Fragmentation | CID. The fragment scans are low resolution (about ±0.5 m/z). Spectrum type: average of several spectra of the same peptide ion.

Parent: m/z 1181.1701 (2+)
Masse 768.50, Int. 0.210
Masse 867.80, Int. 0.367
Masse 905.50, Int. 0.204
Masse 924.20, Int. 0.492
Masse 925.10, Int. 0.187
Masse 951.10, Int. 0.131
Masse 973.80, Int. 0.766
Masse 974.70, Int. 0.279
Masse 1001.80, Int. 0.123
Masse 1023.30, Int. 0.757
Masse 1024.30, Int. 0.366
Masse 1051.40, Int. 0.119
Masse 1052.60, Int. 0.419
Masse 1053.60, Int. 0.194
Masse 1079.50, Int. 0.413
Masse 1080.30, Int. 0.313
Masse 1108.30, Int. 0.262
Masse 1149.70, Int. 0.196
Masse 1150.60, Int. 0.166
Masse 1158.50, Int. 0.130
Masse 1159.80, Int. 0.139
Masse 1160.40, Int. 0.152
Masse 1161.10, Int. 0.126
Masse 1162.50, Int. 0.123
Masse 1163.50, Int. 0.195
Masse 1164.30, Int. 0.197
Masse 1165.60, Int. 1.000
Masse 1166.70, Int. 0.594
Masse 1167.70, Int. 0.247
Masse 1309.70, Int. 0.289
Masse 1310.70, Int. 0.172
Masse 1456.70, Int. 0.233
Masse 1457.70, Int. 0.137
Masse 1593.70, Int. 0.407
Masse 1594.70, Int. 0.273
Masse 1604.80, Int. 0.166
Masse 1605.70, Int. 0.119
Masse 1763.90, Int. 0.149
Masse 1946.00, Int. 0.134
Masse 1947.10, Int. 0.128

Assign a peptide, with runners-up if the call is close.
IFVTHGIHFLPQVDEIVVLGK
Confidence in the match: very strong

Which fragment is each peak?
- b10+, 1165.60
- b17++, 973.80
- b18++, 1023.30
- b10+ iso1, 1166.70
- b16++, 924.20
- b9+, 1052.60
- b19++, 1079.50
- y14+, 1593.70
- b15++, 867.80
- y12+, 1309.70
- y14+ iso1, 1594.70
- b20++, 1108.30
- y13+, 1456.70
- b7+, 768.50
- b8+, 905.50
- b9+ iso1, 1053.60
- y12+ iso1, 1310.70
- b14+, 1604.80
- y16+, 1763.90
- y13+ iso1, 1457.70
- b17+, 1946.00
- y17++, 951.10
- b17+ iso1, 1947.10
- y18++, 1001.80
- b14+ iso1, 1605.70
- y19++, 1051.40

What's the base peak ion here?
m/z 1165.60 = b10+; the first 10 residues (IFVTHGIHFL), charge 1+.

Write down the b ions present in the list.
b7, b8, b9, b10, b14, b15, b16, b17, b18, b19 and b20.